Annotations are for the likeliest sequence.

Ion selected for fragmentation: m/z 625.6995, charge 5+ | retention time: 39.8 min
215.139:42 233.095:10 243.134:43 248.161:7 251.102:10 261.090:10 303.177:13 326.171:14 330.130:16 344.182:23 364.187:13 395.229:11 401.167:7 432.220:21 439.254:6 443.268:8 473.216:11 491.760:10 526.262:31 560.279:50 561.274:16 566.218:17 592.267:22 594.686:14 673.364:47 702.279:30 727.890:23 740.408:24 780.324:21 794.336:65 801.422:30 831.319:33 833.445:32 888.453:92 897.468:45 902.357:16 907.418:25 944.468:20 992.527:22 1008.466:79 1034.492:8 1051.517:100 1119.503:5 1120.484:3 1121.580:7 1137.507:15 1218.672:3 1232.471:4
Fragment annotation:
m/z 740.408: y13 2+
m/z 833.445: y15 2+ +GE
m/z 897.468: y17 2+ +GA
m/z 473.216: b5
m/z 702.279: b8 +GGD
m/z 831.319: b9 +E
m/z 902.357: b10 +A
m/z 1232.471: b14
m/z 888.453: y17-H2O 2+
m/z 330.130: int(EAE)
Peptide: RSGGDGGDEAEGSGVGAGEGETVQHFPLARPK - good, 90%
Elemental formula: C129H202N42O49 | Theoretical neutral mass: 3123.4606 Da | Precursor mass error: +0.2 ppm | Matched intensity: 26% | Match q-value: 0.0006 | From protein: Zinc finger and BTB domain containing 10 (Zbtb10, E9Q8X5) | Observed mass: 3123.461 Da | Stretches of unproven order: R1-D5, G6-D8, E11-G14, G16-A17, G18-E19, G20-K32

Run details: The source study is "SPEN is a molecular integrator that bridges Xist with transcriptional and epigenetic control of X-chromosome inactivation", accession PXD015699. Sample origin: Mus musculus. Sample details: material: nuclear extract; extract: GFP-trap immunoprecipitate. The sample was digested using trypsin. Instrument and fragmentation method: Q Exactive HF-X, HCD.